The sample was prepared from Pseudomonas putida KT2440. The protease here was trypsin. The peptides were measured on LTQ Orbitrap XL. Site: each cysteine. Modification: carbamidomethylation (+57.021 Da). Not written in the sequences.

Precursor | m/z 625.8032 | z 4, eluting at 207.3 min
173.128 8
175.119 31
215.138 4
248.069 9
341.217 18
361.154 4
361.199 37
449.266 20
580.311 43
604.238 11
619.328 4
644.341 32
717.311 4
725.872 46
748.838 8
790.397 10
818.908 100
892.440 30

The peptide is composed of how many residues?
22 amino acid residues.

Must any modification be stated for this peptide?
No, none.

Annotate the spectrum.
175.119 (y1 +R); 449.266 (y8^2); 580.311 (y10^2 +FD); 644.341 (y11^2 +Q); 725.872 (y12^2 +Y); 790.397 (y13^2 +E); 818.908 (y14^2 +G); 892.440 (y15^2 +F); 248.069 (b2 +SC); 361.154 (b3 +L); 604.238 (b6 +AGD); 717.311 (b7 +I)

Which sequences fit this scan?
- SCLAGDIFGEYQFDRPLAIGDR (0.99)

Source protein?
Carboxynorspermidine/carboxyspermidine decarboxylase (nspC, Q88IS0), residues 294 to 315.

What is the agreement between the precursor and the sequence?
We calculate m/z 625.8036, so the error is -0.6 ppm.